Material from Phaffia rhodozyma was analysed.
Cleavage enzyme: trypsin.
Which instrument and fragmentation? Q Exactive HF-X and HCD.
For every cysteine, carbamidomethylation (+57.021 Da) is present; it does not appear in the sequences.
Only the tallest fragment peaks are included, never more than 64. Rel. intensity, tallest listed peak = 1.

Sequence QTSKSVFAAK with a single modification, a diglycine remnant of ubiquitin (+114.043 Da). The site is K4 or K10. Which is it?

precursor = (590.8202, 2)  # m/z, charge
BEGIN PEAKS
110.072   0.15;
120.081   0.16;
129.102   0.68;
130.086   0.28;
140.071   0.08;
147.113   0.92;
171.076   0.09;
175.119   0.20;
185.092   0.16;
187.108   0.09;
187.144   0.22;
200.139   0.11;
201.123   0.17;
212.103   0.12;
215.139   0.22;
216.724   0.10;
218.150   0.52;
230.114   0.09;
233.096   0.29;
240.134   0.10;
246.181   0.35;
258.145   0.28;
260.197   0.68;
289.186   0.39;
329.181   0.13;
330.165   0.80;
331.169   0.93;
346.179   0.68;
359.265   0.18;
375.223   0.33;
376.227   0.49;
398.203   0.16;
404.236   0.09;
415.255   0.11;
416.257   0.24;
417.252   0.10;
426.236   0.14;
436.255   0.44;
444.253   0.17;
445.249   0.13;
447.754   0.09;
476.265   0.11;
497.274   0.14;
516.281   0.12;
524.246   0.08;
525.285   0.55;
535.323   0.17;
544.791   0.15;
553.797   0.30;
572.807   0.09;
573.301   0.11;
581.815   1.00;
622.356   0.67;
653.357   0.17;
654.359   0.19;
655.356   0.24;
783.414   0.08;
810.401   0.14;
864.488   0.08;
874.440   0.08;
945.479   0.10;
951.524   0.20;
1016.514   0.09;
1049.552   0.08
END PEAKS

The observation of y1 at 147.113, y2 at 218.150 and y6 at 622.356 is consistent with K4 and inconsistent with K10. The modification is placed on K4, which gives QTSK[GG]SVFAAK.

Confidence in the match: near certain, 99%
Annotated peaks: 147.113 [y1] | 218.150 [y2] | 289.186 [y3] | 436.255 [y4] | 535.323 [y5] | 622.356 [y6] | 864.488 [y7] | 951.524 [y8] | 476.265 [y8++] | 230.114 [b2] | 129.102 [y1-H2O] | 130.086 [y1-NH3] | 200.139 [y2-H2O] | 201.123 [y2-NH3] | 212.103 [b2-H2O] | 874.440 [b7-H2O] | 945.479 [b8-H2O] | 1016.514 [b9-H2O] | 581.815 [precursor-H2O++] | 120.081 [imm F]